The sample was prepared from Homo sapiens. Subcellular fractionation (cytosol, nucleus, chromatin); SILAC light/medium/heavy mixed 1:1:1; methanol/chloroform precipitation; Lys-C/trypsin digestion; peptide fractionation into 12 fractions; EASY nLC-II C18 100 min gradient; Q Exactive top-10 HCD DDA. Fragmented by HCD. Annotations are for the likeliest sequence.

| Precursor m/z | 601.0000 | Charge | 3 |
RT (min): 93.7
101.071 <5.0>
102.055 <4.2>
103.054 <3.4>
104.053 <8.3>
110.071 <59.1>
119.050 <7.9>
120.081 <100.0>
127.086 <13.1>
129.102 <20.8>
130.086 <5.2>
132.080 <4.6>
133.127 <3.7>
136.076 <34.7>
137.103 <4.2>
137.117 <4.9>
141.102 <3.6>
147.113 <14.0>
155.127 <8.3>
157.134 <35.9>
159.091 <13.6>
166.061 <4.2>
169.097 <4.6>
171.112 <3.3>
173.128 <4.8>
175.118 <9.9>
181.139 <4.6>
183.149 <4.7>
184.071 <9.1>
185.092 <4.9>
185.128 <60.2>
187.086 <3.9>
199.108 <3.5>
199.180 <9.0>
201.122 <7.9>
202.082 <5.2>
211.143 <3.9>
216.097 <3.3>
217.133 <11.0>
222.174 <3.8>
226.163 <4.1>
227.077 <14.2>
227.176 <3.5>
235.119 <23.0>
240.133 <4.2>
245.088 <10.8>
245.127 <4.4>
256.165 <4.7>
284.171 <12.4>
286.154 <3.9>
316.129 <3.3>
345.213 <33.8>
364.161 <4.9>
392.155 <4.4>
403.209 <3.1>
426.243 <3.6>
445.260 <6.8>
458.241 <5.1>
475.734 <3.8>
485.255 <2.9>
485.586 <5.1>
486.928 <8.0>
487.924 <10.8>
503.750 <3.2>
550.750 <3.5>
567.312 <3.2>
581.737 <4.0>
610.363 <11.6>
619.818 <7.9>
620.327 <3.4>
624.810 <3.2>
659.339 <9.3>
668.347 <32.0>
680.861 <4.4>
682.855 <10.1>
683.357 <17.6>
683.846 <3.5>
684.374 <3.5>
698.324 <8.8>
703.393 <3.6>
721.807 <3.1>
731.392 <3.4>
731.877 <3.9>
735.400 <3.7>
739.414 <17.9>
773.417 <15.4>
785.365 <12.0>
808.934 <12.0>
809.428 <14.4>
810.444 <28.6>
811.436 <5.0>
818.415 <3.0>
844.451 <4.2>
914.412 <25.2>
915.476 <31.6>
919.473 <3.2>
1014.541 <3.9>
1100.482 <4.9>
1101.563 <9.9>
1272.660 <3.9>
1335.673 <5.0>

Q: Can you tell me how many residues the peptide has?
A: A total of 18 residues.

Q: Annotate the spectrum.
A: y1 +K at 147.113 | y3 +PT at 345.213 | y7 at 703.393 | y8 +D at 818.415 | y9 +P at 915.476 | y9(2+) at 458.241 | y10 +V at 1014.541 | y11 +S at 1101.563 | y12(2+) +H at 619.818 | y13 +P at 1335.673 | y13(2+) at 668.347 | y15(2+) +PL at 773.417 | y16(2+) +A at 808.934 | y17(2+) +A at 844.451 | b2 +LA at 185.128 | b3 +A at 256.165 | b13 at 1272.660 | y1-18 at 129.102 | y1-17 at 130.086 | y13-18(2+) at 659.339 | a2 at 157.134 | int. AAP at 240.133 | immonium H at 110.071

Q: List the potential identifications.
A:
1. LAAPLPHSVPDSSALPTK, probability 0.99

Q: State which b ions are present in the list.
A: b2, b3 and b13.

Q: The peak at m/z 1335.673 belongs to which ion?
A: The ion y13 accounts for m/z 1335.673: the last 13 residues (PHSVPDSSALPTK), charge 1+.

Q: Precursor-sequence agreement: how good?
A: Taking 601.0000 as the calculated m/z, the error equals 0.0 ppm.

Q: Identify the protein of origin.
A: FH1/FH2 domain-containing protein 1 (FHOD1, Q9Y613), residues 606 to 623.